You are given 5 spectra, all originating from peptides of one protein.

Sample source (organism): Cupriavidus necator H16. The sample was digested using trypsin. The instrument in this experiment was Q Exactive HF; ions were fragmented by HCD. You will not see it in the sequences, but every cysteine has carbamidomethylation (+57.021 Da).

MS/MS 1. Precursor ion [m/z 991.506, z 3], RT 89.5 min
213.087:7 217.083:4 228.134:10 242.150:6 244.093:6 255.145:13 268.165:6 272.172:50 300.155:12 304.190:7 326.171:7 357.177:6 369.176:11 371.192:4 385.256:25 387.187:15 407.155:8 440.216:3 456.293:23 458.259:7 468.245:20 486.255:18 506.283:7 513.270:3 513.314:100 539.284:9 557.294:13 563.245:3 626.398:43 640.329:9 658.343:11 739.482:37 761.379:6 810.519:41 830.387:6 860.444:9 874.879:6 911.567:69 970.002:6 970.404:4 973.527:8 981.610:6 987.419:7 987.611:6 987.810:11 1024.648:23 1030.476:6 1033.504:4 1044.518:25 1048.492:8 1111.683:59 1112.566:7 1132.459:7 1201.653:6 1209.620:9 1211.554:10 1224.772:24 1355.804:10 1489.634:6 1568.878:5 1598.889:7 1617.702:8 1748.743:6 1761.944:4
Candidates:
1. GLDTVATGDFAYYDQMLSLTALLGALPR 99%
Labelled peaks: [(513.314, "y5"), (911.567, "y9"), (1111.683, "y11"), (272.172, "y2"), (626.398, "y6"), (810.519, "y8"), (739.482, "y7"), (385.256, "y3"), (1224.772, "y12"), (1024.648, "y10"), (456.293, "y4"), (468.245, "b5-H2O"), (486.255, "b5"), (387.187, "b4"), (255.145, "y2-NH3"), (557.294, "b6"), (369.176, "b4-H2O"), (658.343, "b7"), (1211.554, "b12"), (1355.804, "y13"), (640.329, "b7-H2O"), (539.284, "b6-H2O"), (1048.492, "b11"), (407.155, "internal YDQ"), (1617.702, "b15"), (458.259, "a5"), (1598.889, "y15"), (244.093, "internal DQ"), (1489.634, "b14"), (830.387, "b9"), (1748.743, "b16"), (1030.476, "b11-H2O"), (242.150, "internal LGA"), (217.083, "internal DT"), (1761.944, "y16")]

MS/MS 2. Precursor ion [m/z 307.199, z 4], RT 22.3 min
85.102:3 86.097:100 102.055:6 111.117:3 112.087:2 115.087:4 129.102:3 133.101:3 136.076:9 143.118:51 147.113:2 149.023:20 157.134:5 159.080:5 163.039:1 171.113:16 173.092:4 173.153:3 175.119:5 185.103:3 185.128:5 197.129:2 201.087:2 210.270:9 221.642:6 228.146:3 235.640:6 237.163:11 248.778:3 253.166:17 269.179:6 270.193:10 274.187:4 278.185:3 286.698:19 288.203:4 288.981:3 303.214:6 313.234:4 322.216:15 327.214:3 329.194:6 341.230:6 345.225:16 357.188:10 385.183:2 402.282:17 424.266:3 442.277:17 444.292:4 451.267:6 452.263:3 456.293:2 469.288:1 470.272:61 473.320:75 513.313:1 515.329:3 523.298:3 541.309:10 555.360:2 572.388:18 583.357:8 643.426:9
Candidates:
1. IRAEIAVAVRK 99%
Labelled peaks: [(86.097, "immonium L/I"), (473.320, "y4"), (470.272, "b4"), (143.118, "internal AV-CO"), (286.698, "y5++"), (572.388, "y5"), (402.282, "y3"), (253.166, "b2-NH3"), (442.277, "a4"), (171.113, "internal AV"), (322.216, "y6++"), (237.163, "y4++"), (357.188, "internal RAE"), (270.193, "b2"), (643.426, "y6"), (583.357, "b5"), (341.230, "b3"), (235.640, "b4++"), (102.055, "immonium E"), (303.214, "y2"), (185.128, "internal IA"), (157.134, "internal IA-CO"), (313.234, "a3"), (173.092, "internal AE-CO"), (129.102, "y1-H2O"), (452.263, "b4-H2O"), (278.185, "y5-NH3++"), (228.146, "internal RA"), (327.214, "internal AVR"), (555.360, "y5-NH3"), (201.087, "internal AE"), (147.113, "y1"), (112.087, "immonium R-NH3"), (456.293, "y4-NH3")]

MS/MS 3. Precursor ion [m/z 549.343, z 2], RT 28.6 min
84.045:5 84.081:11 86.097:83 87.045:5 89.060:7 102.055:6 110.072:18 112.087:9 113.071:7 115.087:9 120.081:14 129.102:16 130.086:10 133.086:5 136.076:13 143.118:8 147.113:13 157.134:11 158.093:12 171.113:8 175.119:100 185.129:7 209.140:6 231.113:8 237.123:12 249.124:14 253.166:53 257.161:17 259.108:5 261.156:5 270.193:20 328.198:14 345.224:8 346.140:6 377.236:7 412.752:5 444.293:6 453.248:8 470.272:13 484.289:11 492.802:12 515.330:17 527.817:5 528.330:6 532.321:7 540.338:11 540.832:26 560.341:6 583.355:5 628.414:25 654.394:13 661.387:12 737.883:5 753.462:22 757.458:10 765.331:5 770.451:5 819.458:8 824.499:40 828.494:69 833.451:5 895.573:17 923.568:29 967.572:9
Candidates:
1. IRAEIAVAVR 99%
Labelled peaks: [(175.119, "y1"), (86.097, "immonium L/I"), (828.494, "y8"), (253.166, "b2-NH3"), (824.499, "b8"), (923.568, "b9"), (540.832, "precursor-NH3++"), (628.414, "y6"), (753.462, "b7"), (270.193, "b2"), (895.573, "a9"), (515.330, "y5"), (257.161, "y2-NH3"), (328.198, "y3-NH3"), (470.272, "b4"), (654.394, "b6"), (158.093, "y1-NH3"), (492.802, "y9++"), (484.289, "y9-NH3++"), (540.338, "precursor-H2O++"), (157.134, "internal IA-CO"), (757.458, "y7"), (967.572, "y9-NH3"), (112.087, "immonium R-NH3"), (171.113, "internal AV"), (453.248, "b4-NH3"), (345.224, "y3"), (143.118, "internal AV-CO"), (377.236, "b7++"), (185.129, "internal IA"), (102.055, "immonium E"), (444.293, "y4"), (412.752, "b8++"), (84.045, "immonium E-H2O"), (583.355, "b5")]

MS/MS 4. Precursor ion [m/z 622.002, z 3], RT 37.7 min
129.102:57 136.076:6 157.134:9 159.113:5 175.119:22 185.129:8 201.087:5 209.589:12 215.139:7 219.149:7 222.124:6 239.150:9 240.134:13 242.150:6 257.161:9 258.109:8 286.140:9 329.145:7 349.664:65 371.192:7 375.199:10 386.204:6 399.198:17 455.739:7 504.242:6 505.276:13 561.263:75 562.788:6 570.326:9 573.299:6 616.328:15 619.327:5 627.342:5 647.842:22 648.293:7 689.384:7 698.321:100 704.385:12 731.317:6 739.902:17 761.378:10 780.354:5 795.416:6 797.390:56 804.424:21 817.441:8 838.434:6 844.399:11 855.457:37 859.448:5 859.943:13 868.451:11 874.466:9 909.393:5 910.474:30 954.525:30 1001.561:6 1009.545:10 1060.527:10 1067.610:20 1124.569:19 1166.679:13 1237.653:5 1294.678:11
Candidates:
1. KQEALGLDVLVHGEAER 99%
Labelled peaks: [(698.321, "y6"), (561.263, "y5"), (349.664, "y6++"), (797.390, "y7"), (855.457, "b8"), (954.525, "b9"), (910.474, "y8"), (175.119, "y1"), (647.842, "y12++"), (804.424, "y15++"), (1067.610, "b10"), (1124.569, "y10"), (399.198, "y7++"), (739.902, "y14++"), (616.328, "precursor-NH3+++"), (859.943, "y16-NH3++"), (240.134, "b2-NH3"), (1166.679, "b11"), (505.276, "y9++"), (704.385, "y13++"), (1294.678, "y12"), (868.451, "y16++"), (1009.545, "y9"), (375.199, "y3"), (239.150, "b2-H2O"), (570.326, "b5"), (257.161, "b2"), (157.134, "internal AL-CO"), (286.140, "internal GLD"), (258.109, "internal QE"), (185.129, "internal AL"), (329.145, "internal QEA"), (455.739, "y8++"), (371.192, "internal EALG"), (504.242, "y4"), (242.150, "internal ALG"), (795.416, "y15-H2O++"), (562.788, "y10++"), (838.434, "b8-NH3"), (386.204, "b3"), (201.087, "internal EA"), (619.327, "y11++"), (859.448, "y16-H2O++"), (627.342, "b6"), (1237.653, "y11")]

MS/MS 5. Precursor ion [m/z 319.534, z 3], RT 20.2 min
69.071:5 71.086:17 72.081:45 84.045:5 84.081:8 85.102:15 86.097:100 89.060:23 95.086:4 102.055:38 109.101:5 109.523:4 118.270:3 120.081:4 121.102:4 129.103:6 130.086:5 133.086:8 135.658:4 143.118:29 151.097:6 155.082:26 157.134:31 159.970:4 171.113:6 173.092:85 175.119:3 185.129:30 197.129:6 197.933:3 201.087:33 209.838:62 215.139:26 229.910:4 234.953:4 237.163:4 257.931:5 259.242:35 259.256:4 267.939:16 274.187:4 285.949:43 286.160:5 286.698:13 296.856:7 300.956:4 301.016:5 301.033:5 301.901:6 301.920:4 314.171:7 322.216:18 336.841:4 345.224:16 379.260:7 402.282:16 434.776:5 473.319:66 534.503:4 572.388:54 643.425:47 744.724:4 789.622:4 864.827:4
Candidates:
1. AEIAVAVRK 99%
Labelled peaks: [(86.097, "immonium L/I"), (173.092, "a2"), (473.319, "y4"), (572.388, "y5"), (643.425, "y6"), (72.081, "immonium V"), (102.055, "immonium E"), (201.087, "b2"), (157.134, "internal IA-CO"), (185.129, "internal IA"), (143.118, "internal AV-CO"), (322.216, "y6++"), (402.282, "y3"), (286.698, "y5++"), (84.081, "immonium K-NH3"), (314.171, "b3"), (129.103, "y1-H2O"), (171.113, "internal AV"), (130.086, "y1-NH3"), (84.045, "immonium E-H2O"), (237.163, "y4++")]

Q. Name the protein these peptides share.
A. 5-methyltetrahydropteroyltriglutamate--homocysteine methyltransferase (metE, Q0K0V6).

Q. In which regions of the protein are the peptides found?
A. GLDTVATGDFAYYDQMLSLTALLGALPR (54-81), IRAEIAVAVR (462-471), IRAEIAVAVRK (462-472), AEIAVAVRK (464-472), KQEALGLDVLVHGEAER (472-488).

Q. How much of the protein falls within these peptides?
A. Of 792 residues, they cover 55 (7%).